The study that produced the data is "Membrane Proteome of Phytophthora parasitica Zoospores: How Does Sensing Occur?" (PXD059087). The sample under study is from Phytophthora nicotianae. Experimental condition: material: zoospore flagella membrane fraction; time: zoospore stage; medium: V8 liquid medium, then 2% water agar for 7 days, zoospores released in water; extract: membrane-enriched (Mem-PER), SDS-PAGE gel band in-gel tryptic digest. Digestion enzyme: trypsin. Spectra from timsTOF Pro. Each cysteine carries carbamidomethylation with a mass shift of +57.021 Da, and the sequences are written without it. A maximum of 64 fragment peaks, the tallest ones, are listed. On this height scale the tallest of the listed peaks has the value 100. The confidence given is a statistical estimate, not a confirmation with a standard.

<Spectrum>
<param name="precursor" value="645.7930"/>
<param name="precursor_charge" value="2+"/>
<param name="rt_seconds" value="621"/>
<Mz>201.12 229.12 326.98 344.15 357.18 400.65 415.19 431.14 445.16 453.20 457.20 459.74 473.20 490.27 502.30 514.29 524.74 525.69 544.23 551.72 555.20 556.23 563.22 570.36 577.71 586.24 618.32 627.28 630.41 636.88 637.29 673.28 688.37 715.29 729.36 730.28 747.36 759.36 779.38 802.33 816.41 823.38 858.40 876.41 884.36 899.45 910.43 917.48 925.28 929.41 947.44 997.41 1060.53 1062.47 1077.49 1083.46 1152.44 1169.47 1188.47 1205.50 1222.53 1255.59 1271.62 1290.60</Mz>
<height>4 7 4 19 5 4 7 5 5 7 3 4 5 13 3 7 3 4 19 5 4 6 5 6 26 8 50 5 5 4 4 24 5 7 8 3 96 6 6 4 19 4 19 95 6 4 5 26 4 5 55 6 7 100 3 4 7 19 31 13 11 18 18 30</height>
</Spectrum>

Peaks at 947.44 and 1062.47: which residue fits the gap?
The interval measures 115.03 and matches aspartate (D), residue mass 115.03.

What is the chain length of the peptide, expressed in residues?
Its length is 13 residues.

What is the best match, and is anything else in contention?
DLDAEEGATGANK (very strong, 99%)

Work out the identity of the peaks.
201.12: a2
229.12: b2
344.15: b3
445.16: internal DAEE
490.27: y5
544.23: b5
618.32: y7
673.28: b6
729.36: y8-H2O
747.36: y8
858.40: y9-H2O
876.41: y9
884.36: b9-H2O
947.44: y10
1062.47: y11

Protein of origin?
Radial spoke head protein 4 A (AM587_10014314, W2KSV1), residues 178 to 190 (not unique: other genes encoding it, 1).

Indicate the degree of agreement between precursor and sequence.
Theoretical m/z = 645.7940, thus error = -1.6 ppm.

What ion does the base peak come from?
That peak, m/z 1062.47, is y11: the last 11 residues (DAEEGATGANK), charge 1+.

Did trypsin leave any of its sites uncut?
None.